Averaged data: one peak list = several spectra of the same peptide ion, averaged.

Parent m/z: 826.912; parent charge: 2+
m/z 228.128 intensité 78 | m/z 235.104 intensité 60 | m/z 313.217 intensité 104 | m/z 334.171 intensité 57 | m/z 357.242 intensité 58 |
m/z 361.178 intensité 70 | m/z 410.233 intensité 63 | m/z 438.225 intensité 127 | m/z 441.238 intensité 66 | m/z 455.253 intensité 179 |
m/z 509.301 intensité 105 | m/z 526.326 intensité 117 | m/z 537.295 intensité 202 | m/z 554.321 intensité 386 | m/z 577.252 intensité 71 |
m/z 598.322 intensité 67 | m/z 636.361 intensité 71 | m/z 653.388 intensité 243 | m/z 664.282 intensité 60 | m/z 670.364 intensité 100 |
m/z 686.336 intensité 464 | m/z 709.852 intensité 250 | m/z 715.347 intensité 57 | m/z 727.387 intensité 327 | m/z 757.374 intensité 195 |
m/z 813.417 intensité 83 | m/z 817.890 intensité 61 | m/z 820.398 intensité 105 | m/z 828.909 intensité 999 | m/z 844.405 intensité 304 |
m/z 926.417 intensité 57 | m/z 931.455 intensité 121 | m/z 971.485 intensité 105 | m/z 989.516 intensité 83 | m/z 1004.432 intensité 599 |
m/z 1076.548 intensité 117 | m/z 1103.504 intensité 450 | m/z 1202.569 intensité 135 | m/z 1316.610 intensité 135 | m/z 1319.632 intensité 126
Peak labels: 357.242 -> y3 | 670.364 -> y6 | 727.387 -> y7 | 989.516 -> y9 | 1076.548 -> y10 | 1319.632 -> y13 | 709.852 -> y14 2+ | 235.104 -> b2 | 334.171 -> b3 | 577.252 -> b6 | 664.282 -> b7 | 926.417 -> b9 | 817.890 -> parent-H2O 2+
Best candidate: YAVN[Deamidated]GASYVGPDTPLK
Confidence in the match: high
Modified residues: deamidation on N4; Formula: C75H113N17O25; Matched intensity: 20%

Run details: Sample organism: Zea mays. Fragmented by CID.